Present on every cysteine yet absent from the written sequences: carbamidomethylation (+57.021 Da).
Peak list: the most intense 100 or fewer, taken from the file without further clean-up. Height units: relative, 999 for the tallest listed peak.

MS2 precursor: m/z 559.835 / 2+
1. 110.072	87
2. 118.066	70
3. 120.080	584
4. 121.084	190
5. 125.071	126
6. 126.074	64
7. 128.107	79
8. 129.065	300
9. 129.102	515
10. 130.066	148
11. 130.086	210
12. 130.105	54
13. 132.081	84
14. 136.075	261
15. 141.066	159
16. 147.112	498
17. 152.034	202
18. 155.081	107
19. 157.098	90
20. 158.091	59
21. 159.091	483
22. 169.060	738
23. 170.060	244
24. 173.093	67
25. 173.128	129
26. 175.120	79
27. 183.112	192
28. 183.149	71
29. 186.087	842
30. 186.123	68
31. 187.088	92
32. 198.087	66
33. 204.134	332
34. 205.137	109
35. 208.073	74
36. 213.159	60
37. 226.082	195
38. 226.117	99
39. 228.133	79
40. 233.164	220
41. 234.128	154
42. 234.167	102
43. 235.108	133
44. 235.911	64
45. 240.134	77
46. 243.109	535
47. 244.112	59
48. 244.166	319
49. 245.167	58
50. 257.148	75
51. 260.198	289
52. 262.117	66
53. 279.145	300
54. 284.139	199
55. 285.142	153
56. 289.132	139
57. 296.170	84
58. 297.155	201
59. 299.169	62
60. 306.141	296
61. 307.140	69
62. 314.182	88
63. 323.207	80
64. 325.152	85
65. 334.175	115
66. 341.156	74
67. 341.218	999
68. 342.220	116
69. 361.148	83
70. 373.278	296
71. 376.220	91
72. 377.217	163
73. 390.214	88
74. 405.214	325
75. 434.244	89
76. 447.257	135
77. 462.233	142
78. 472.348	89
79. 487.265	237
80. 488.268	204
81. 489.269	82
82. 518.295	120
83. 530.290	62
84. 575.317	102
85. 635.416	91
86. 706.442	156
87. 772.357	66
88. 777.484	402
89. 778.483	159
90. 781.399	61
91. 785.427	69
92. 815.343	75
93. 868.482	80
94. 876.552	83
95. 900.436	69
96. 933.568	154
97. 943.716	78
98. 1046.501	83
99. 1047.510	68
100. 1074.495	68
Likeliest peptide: GQGVAAYVILK
Probability correct: 99%
Calculated monoisotopic mass: 1117.6495 Da
Share of listed intensity explained: 41%
Bonds covered: 9 of 10
Residues whose order the peaks leave open: G1-Q2
What each peak is:
129.102: y1-18
130.086: y1-17
130.105: y1-18 iso1
136.075: imm. Y
147.112: y1
158.091: a2
169.060: b2-17
186.087: b2
187.088: b2 iso1
226.082: b3-17
228.133: internal GVA
243.109: b3
244.112: b3 iso1
260.198: y2
299.169: internal GVAA
306.141: internal AAY
325.152: b4-17
334.175: internal AYV
373.278: y3
376.220: internal YVI
405.214: internal VAAY
447.257: internal AYVI
472.348: y4
635.416: y5
706.442: y6
777.484: y7
778.483: y7 iso1
876.552: y8
933.568: y9

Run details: The digestion used trypsin. How were the spectra acquired? On Q Exactive, using HCD.